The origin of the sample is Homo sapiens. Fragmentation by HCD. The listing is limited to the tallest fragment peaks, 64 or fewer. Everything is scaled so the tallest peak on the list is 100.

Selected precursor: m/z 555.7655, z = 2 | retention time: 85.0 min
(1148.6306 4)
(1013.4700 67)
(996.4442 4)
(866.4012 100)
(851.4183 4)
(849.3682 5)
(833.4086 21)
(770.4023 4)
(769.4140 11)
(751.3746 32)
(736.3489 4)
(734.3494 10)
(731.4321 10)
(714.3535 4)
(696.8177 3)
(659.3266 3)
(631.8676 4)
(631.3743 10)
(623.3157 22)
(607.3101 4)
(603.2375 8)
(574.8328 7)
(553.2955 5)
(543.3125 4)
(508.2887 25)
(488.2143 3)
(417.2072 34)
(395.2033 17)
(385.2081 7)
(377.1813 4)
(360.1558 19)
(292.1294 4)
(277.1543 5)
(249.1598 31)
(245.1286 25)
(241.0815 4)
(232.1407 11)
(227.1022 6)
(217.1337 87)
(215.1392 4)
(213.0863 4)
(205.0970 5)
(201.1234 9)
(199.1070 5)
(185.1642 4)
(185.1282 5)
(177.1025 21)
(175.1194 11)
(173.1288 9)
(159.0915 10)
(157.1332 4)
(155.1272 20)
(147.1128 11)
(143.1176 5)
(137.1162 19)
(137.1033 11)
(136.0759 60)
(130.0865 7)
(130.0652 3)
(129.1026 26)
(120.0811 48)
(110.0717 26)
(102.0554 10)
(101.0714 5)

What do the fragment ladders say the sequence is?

For the precursor at m/z 555.7655 in charge state 2+, the neutral mass is 1109.516 Da.

Reading from the C-terminal end, the y series starts at water plus a proton (19.018):
y1 175.1194: +156.1016 = R
y2 232.1407: +57.0213 = G
y3 395.2033: +163.0626 = Y
y4 508.2887: +113.0854 = L/I
y5 623.3157: +115.0270 = D
y6 751.3746: +128.0589 = Q
y7 866.4012: +115.0266 = D
y8 1013.4700: +147.0688 = F
From the end of the y ladder to the whole peptide (MH+): 97.05 = P

b series, reading in from the N-terminus, initial value a proton (1.007):
b2 245.1286: +244.1213 = possibly F + P, or L/I + M
b3 360.1558: +115.0272 = D
b4 488.2143: +128.0585 = Q
b5 603.2375: +115.0232 = D

This spectrum was matched to PFDQDIYGR, which has a computed mass of 1109.514 Da. The steps do not tell L from I, so the letters chosen there are not shown by the ladders.

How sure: 0.99
Assigned peaks: 175.1194 is y1 +R; 232.1407 is y2 +G; 395.2033 is y3 +Y; 508.2887 is y4 +I; 623.3157 is y5 +D; 751.3746 is y6 +Q; 866.4012 is y7 +D; 1013.4700 is y8 +F; 245.1286 is b2 +PF; 360.1558 is b3 +D; 488.2143 is b4 +Q; 603.2375 is b5 +D; 734.3494 is y6-NH3; 849.3682 is y7-NH3; 996.4442 is y8-NH3; 217.1337 is a2; 249.1598 is IY-CO internal; 277.1543 is IY internal; 101.0714 is Imm-Q; 120.0811 is Imm-F; 136.0759 is Imm-Y